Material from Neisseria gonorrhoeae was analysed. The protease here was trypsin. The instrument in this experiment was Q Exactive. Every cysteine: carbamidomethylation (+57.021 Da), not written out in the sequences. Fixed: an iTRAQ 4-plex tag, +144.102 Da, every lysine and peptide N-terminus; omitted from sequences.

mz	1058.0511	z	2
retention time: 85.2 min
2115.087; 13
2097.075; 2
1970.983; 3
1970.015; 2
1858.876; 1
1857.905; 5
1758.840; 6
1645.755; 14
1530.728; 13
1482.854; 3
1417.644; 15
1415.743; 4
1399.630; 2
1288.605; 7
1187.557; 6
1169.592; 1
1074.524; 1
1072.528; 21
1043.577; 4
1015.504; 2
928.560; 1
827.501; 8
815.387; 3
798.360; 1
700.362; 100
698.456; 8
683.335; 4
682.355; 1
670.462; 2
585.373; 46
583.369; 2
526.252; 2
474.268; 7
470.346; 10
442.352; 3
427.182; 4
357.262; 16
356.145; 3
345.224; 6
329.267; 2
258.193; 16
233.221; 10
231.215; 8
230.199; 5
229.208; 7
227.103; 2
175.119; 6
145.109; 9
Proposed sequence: LVLDIETDGSIDPEEAVR
ID confidence: very strong
PTMs: only the fixed ones
Formula: C88[13C]3H151N22[15N]O34
Monoisotopic mass: 2114.0865 Da
Error: +0.6 ppm
Share of listed intensity explained: 90%
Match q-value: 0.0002
Observed mass: 2114.088 Da
Residues the ladder does not order: S10-I11, P13-E14, A16-V17
Peak assignments: cleaved tag (145.109) | y1 (175.119) | internal-PE (227.103) | a1 (230.199) | b1 (258.193) | a2 (329.267) | y3 (345.224) | internal-PEE (356.145) | b2 (357.262) | internal-PEEA (427.182) | a3 (442.352) | b3 (470.346) | y4 (474.268) | internal-PEEAV (526.252) | b4 (585.373) | a5 (670.462) | y6-H2O (682.355) | y6-NH3 (683.335) | b5 (698.456) | y6 (700.362) | y7-NH3 (798.360) | y7 (815.387) | b6 (827.501) | y9 (1015.504) | b8 (1043.577) | y10 (1072.528) | y11 (1187.557) | y12 (1288.605) | y13-H2O (1399.630) | b12 (1415.743) | y13 (1417.644) | y14 (1530.728) | y15 (1645.755) | y16 (1758.840) | y17 (1857.905) | precursor (2115.087)